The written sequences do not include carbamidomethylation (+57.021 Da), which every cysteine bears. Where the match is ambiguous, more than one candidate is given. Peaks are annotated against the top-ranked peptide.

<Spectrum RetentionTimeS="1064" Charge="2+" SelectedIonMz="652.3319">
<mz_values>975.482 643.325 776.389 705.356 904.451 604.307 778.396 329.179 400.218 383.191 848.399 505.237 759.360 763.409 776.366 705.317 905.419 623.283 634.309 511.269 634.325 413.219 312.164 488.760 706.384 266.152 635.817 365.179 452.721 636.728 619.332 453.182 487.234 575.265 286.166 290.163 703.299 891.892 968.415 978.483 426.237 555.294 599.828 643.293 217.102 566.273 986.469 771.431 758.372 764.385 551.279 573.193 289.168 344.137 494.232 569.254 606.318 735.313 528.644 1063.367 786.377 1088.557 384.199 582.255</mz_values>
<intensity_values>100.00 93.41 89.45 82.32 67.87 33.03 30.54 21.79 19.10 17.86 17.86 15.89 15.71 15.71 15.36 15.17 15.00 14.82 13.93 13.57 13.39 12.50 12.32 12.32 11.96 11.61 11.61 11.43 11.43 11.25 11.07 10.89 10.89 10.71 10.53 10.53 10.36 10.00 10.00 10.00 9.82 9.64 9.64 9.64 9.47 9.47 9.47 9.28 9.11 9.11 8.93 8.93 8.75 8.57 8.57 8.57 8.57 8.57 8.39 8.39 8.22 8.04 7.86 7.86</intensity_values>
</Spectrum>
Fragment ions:
329.18 b3
383.19 b4-NH3
400.22 b4
452.72 y8^2+
487.23 y4-H2O
505.24 y4
604.31 y5
643.33 precursor-H2O^2+
705.36 y6
758.37 y7-H2O
759.36 y7-NH3
776.39 y7
904.45 y8
975.48 y9
1088.56 y10
Possible identities:
#1 QSIAQATVTDNR | 0.99
Chemical formula: C52H90N18O21
Monoisotopic mass: 1302.6528 Da
Explained intensity: 52%
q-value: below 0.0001
From protein: Prolyl endopeptidase family (CCNA_03801, A0A0H3CCK4)
Protein positions: 394-405
Protein's organism: Caulobacter vibrioides
Neutral mass: 1302.649 Da

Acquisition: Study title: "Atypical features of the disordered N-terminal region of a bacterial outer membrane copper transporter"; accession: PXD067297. The sample analysed here came from Caulobacter vibrioides NA1000. Sample details: strain: NA1000; medium: PYE. Proteins were cut into peptides with trypsin. Mass spectrometer: timsTOF Pro.